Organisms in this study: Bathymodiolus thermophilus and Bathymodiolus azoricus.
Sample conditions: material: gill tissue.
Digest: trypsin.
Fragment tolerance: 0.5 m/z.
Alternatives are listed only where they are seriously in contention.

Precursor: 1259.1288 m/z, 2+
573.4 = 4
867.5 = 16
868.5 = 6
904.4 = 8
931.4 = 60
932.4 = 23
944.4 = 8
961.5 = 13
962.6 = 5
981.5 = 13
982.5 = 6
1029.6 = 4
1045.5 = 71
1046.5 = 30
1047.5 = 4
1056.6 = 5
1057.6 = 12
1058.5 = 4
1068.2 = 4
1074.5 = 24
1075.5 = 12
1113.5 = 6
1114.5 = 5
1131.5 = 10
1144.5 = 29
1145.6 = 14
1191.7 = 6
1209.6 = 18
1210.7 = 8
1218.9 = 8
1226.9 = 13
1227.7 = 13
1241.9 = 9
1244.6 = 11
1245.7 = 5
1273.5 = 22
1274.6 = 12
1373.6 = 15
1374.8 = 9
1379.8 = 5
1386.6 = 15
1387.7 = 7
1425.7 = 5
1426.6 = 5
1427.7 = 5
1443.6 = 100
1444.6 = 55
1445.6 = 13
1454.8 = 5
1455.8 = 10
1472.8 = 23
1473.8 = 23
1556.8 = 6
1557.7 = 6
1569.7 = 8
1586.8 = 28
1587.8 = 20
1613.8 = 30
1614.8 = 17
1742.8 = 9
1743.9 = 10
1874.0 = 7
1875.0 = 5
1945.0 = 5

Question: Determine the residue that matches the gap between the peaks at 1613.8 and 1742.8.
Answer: The spacing of 129.0 matches glutamate (E), whose residue mass is 129.0.

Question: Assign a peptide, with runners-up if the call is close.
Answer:
1) IGIVNFMEGIGLEVNPNM[Oxidation]VDSPR	99%

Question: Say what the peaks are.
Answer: 573.4 -> y5; 904.4 -> b8; 931.4 -> y8; 932.4 -> y8 isotope; 944.4 -> b9-NH3; 961.5 -> b9; 962.6 -> b9 isotope; 1045.5 -> y9; 1046.5 -> y9 isotope; 1056.6 -> b10-H2O; 1057.6 -> b10-NH3; 1058.5 -> b10-NH3 isotope; 1068.2 -> y19++; 1074.5 -> b10; 1075.5 -> b10 isotope; 1113.5 -> b11-H2O; 1131.5 -> b11; 1144.5 -> y10; 1145.6 -> y10 isotope; 1244.6 -> b12; 1245.7 -> b12 isotope; 1273.5 -> y11; 1274.6 -> y11 isotope; 1373.6 -> b13; 1374.8 -> b13 isotope; 1386.6 -> y12; 1387.7 -> y12 isotope; 1425.7 -> y13-H2O; 1426.6 -> y13-NH3; 1427.7 -> y13-NH3 isotope; 1443.6 -> y13; 1444.6 -> y13 isotope; 1454.8 -> b14-H2O; 1455.8 -> b14-NH3; 1472.8 -> b14; 1473.8 -> b14 isotope; 1556.8 -> y14; 1557.7 -> y14 isotope; 1569.7 -> b15-NH3; 1586.8 -> b15; 1587.8 -> b15 isotope; 1613.8 -> y15; 1614.8 -> y15 isotope; 1742.8 -> y16; 1743.9 -> y16 isotope; 1874.0 -> y17; 1875.0 -> y17 isotope; 1945.0 -> b18

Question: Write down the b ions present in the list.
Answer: b8, b9, b10, b11, b12, b13, b14, b15 and b18.

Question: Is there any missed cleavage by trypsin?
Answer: None were missed.

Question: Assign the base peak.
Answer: The peak at m/z 1443.6 is the ion y13, which here means the last 13 residues (GLEVNPNMVDSPR), charge 1+.

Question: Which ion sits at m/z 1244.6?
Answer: Assignment for m/z 1244.6: b12, i.e. the first 12 residues (IGIVNFMEGIGL), charge 1+.